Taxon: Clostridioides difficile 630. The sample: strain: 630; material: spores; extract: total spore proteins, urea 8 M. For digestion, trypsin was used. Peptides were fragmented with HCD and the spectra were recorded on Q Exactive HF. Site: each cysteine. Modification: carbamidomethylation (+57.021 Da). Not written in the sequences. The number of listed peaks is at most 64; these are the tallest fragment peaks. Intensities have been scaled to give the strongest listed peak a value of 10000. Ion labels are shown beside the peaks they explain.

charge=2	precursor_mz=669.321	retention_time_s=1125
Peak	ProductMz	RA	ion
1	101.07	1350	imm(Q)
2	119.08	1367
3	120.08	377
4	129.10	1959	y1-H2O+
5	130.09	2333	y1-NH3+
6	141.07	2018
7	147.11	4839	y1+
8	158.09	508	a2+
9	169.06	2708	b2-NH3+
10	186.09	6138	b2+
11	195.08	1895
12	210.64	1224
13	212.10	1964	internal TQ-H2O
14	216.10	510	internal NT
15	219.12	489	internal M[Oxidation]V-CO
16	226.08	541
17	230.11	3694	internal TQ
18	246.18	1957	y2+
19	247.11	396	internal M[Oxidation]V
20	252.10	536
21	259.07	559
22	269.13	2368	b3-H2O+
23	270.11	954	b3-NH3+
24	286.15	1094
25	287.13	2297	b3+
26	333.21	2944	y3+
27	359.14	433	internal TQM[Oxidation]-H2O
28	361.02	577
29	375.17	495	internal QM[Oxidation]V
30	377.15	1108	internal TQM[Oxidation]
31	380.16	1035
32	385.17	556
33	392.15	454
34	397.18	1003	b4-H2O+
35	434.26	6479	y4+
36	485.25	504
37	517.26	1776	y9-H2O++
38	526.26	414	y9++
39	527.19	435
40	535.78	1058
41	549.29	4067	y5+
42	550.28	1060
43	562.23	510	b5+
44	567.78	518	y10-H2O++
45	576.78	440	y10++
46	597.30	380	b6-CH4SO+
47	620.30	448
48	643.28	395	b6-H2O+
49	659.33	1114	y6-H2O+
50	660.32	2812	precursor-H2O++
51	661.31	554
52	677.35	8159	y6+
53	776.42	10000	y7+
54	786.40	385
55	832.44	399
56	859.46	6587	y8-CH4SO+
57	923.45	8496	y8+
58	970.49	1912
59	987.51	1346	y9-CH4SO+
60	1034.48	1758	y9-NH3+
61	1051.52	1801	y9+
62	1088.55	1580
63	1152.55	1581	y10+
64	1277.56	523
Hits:
1. ANTQM[Oxidation]VQDTSVK - 99%
Share of listed intensity explained: 82%
Bonds covered: 10 of 11
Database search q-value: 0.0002
Protein match: Oxidoreductase (CD630_16230, Q186H7)
Position in protein: 693-704
Taxon: Clostridioides difficile
Measured neutral mass: 1336.627 Da